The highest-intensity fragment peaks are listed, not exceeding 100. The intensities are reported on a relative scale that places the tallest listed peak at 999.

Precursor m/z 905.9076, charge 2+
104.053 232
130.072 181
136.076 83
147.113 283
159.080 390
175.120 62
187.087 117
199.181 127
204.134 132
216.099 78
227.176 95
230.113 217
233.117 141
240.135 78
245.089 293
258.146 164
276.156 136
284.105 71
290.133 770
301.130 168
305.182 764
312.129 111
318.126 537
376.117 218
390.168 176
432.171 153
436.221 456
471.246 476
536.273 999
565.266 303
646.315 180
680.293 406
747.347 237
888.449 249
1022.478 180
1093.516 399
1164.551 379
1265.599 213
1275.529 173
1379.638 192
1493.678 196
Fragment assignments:
536.273 → y4
290.133 → a2
318.126 → b2
1093.516 → y9
1164.551 → y10
147.113 → y1
747.347 → y13++
104.053 → immonium M
1265.599 → y11
1493.678 → y13
1379.638 → y12
1022.478 → y8
646.315 → y5-H2O
390.168 → internal PYE
301.130 → internal WN
258.146 → y2-H2O
432.171 → b3
276.156 → y2
136.076 → immonium Y
216.099 → internal NT
Match: MWNNTAADDKQPYEK
ID confidence: very strong
Modified residues: none
Elemental formula: C78H115N21O27S
Theoretical neutral mass: 1809.7992 Da
Precursor error: +0.8 ppm
Share of listed intensity explained: 53%
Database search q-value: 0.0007
Source protein: High mobility group protein B1 (HMGB1, Q9YH06)
Organism: Gallus gallus
Neutral mass: 1809.801 Da
Residues whose order the peaks leave open: M1-W2, D8-Q11, P12-Y13

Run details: Species sampled: Gallus gallus. enzyme=trypsin. The mass spectrometer was Q Exactive.